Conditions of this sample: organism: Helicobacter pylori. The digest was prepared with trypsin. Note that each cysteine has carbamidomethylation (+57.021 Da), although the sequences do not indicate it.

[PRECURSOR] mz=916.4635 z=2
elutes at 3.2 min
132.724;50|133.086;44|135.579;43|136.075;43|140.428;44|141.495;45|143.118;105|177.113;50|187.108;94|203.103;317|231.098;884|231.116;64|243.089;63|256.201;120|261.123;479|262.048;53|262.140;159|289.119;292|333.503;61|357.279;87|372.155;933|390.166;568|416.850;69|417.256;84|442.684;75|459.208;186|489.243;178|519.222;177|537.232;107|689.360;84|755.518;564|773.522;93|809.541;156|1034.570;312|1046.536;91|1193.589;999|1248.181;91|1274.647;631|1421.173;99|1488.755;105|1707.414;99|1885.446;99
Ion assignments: 203.103: a(2) | 231.098: b(2) | 262.140: y(2) | 459.208: b(4) | 1046.536: y(9) | 1274.647: y(11) | 1488.755: y(13)
Rank 1: TEIDVLDNELSDLLDK 90%
Precursor mass error: +1.4 ppm | Bond coverage: 6 of 15 | Organism: Helicobacter pylori